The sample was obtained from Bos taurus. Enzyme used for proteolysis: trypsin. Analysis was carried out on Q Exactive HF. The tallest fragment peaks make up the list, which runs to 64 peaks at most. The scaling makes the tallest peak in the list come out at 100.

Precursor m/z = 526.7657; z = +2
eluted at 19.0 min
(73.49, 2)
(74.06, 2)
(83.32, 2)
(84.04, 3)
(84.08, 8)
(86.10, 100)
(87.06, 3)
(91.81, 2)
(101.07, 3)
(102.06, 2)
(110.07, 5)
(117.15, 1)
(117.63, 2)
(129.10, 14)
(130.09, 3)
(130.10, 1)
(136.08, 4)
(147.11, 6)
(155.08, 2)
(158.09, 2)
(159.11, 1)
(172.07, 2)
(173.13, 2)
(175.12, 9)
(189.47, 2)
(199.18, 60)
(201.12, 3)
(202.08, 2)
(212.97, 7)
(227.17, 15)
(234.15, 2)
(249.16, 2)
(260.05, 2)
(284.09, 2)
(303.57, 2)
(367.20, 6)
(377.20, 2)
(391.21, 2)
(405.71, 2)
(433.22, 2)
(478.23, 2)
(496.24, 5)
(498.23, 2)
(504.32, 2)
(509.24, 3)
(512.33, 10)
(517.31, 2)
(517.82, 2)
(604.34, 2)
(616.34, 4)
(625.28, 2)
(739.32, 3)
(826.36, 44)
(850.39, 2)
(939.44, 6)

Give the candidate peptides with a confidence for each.
IISNEEGYK (prob. 99%)

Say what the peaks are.
84.04  immonium E-H2O
84.08  immonium K-NH3
86.10  immonium L/I
87.06  immonium N
102.06  immonium E
129.10  y1-H2O
130.09  y1-NH3
136.08  immonium Y
147.11  y1
173.13  int(IS-CO)
199.18  a2
201.12  int(IS)
202.08  int(SN)
227.17  b2
367.20  y3
478.23  y4-H2O
496.24  y4
625.28  y5
739.32  y6
826.36  y7
939.44  y8

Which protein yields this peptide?
Dipeptidyl peptidase 4 (DPP4, P81425), residues 373 to 381.

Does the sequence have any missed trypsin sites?
No.